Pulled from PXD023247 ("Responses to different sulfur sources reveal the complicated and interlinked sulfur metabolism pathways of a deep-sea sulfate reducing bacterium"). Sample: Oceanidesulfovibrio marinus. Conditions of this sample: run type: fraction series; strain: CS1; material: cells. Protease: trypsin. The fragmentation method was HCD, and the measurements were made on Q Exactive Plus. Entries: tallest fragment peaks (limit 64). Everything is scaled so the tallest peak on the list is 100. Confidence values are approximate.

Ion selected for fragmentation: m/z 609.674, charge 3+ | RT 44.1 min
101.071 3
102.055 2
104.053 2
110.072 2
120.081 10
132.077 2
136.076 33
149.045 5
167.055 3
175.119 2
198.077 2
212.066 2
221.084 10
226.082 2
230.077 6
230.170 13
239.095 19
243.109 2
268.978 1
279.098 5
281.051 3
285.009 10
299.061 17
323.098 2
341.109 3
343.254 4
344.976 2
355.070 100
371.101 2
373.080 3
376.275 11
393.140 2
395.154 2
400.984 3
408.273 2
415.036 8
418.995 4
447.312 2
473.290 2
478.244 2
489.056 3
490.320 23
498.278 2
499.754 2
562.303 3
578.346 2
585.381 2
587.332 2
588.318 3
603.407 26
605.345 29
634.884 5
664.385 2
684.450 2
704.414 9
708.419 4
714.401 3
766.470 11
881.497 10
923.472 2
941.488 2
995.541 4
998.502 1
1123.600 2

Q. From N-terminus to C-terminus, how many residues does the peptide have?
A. Number of residues: 11.

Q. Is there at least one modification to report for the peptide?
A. Yes. Modification list: a TMT 6/10/11-plex tag on the N-terminus and a TMT 6/10/11-plex tag on K11.

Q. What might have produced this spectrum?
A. (+229.16)-LFLYDNQVDNK(+229.16)
Confidence in the match: firm, 99%
Alternatives: none close

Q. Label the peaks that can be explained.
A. 101.07 is immonium Q | 120.08 is immonium F | 136.08 is immonium Y | 230.17 is whole tag | 343.25 is b1 | 376.28 is y1 | 393.14 is int YDN | 473.29 is y2-NH3 | 490.32 is b2 | 587.33 is y3-H2O | 588.32 is y3-NH3 | 603.41 is b3 | 605.35 is y3 | 704.41 is y4 | 766.47 is b4 | 881.50 is b5 | 995.54 is b6 | 1123.60 is b7

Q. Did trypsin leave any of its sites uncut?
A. There are none.